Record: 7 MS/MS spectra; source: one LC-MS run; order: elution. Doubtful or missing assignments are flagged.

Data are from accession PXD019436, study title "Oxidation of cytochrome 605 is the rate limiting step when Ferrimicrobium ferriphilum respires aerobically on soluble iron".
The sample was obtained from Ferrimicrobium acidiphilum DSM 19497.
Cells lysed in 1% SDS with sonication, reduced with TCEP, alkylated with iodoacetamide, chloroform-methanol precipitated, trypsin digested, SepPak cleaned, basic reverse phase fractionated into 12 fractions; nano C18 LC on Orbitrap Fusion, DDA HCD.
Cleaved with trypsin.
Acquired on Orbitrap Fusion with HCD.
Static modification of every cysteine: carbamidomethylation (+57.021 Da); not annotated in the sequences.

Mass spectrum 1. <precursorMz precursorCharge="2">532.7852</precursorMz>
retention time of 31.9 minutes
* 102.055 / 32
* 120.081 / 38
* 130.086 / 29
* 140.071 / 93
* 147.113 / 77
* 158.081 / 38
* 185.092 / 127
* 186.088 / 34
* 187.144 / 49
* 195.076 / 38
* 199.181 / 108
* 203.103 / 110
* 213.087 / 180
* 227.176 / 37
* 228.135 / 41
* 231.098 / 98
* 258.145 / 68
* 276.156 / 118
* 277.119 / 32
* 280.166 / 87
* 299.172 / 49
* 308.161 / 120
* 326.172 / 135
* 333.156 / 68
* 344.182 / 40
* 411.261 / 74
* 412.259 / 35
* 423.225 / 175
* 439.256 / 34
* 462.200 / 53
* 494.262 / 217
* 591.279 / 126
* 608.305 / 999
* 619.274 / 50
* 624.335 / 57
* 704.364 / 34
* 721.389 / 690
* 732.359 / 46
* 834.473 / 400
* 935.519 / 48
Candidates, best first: {"Q(deam)TLINAFEK": 0.99}
Interpreted peaks: 102.055 a(1), 120.081 immonium F, 130.086 y(1)-17, 147.113 y(1), 186.088 int. NA, 199.181 int. LI-28, 203.103 a(2), 213.087 b(2)-18, 227.176 int. LI, 228.135 int. IN, 231.098 b(2), 258.145 y(2)-18, 276.156 y(2), 277.119 int. FE, 299.172 int. INA, 326.172 b(3)-18, 333.156 int. NAF, 344.182 b(3), 412.259 int. LINA, 423.225 y(3), 439.256 b(4)-18, 462.200 int. NAFE, 494.262 y(4), 591.279 y(5)-17, 608.305 y(5), 624.335 b(6)-18, 704.364 y(6)-17, 721.389 y(6), 834.473 y(7), 935.519 y(8)

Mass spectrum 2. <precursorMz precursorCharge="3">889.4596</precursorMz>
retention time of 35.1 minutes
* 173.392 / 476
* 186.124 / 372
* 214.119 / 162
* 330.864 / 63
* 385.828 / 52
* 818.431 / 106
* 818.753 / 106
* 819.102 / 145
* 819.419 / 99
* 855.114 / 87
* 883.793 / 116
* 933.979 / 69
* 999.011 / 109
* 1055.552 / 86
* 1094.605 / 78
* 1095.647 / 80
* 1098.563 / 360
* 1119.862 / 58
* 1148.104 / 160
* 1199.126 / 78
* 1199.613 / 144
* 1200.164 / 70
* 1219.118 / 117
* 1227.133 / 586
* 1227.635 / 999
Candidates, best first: {"NVGTVSLEETIHKN(deam)NLEAVEEIAR": 0.30, "NVGTVSLEETIHKNN(deam)LEAVEEIAR": 0.25, "anything else": 0.45}
Interpreted peaks for the first candidate: 186.124 a(2), 214.119 b(2), 819.419 b(15)^2, 883.793 p-17^3, 933.979 y(16)^2, 1098.563 y(19)^2, 1148.104 y(20)^2, 1227.133 y(22)^2, 1227.635 y(22)^2 M+1

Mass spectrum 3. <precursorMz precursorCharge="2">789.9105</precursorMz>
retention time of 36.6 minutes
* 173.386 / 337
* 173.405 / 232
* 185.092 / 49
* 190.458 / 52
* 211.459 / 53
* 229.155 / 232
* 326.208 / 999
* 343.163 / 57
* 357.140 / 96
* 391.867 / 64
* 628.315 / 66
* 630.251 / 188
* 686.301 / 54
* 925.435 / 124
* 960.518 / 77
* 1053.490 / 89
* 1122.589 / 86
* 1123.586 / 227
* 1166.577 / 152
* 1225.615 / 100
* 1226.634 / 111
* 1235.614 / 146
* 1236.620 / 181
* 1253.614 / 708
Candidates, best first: {"ADDRGDPVVQLSPPL": 0.90}
Interpreted peaks: 185.092 int. SP, 229.155 y(2), 326.208 y(3), 630.251 b(6), 925.435 b(9), 1053.490 b(10), 1166.577 b(11), 1225.615 a(12), 1235.614 b(12)-18, 1236.620 b(12)-18 M+1, 1253.614 b(12)

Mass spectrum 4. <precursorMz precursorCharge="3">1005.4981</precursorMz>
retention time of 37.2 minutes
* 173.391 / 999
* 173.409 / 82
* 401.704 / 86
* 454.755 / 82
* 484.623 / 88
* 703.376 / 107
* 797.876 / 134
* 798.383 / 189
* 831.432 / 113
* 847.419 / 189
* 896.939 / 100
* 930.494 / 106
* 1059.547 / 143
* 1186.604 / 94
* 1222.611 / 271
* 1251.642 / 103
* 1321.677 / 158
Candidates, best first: {"VGN(deam)DPGARPQSGLSAADVVYEVQAEGGITR": 0.25, "VGNDPGARPQ(deam)SGLSAADVVYEVQAEGGITR": 0.25, "anything else": 0.50}
Interpreted peaks for the first candidate: 703.376 y(7), 797.876 b(17)^2, 798.383 b(17)^2 M+1, 831.432 y(8), 847.419 b(18)^2, 896.939 b(19)^2, 930.494 y(9), 1059.547 y(10), 1222.611 y(11), 1321.677 y(12)

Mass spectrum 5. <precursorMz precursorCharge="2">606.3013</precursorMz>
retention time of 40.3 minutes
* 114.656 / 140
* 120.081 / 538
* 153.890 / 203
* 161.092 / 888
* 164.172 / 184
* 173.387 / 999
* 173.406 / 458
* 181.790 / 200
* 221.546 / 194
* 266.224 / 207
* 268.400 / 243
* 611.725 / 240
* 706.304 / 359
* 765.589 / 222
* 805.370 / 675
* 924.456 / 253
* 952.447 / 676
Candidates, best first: {"YGLGADEVFVAA": 0.90}
Interpreted peaks: 120.081 immonium F, 161.092 y(2), 706.304 b(7), 805.370 b(8), 952.447 b(9)

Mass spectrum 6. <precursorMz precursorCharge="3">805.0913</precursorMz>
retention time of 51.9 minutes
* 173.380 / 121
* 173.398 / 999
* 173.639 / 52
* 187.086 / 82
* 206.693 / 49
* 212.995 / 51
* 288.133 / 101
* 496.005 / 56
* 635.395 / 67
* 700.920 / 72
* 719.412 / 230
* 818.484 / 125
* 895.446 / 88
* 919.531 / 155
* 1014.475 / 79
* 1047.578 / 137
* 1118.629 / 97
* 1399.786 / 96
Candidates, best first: {"TWPVTNWEPALAQTVMSGLLAK": 0.90}
Interpreted peaks: 288.133 b(2), 719.412 y(7), 818.484 y(8), 919.531 y(9), 1014.475 b(8), 1047.578 y(10), 1118.629 y(11), 1399.786 y(14)

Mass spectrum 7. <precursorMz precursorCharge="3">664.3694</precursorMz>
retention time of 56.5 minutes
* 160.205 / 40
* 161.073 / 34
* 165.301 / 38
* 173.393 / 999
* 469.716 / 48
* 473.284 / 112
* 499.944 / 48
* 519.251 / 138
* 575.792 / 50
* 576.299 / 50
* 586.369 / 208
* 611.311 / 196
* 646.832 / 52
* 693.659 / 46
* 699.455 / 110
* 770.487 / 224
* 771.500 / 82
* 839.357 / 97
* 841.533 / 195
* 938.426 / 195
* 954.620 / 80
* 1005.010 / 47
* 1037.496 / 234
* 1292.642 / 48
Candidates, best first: no reliable match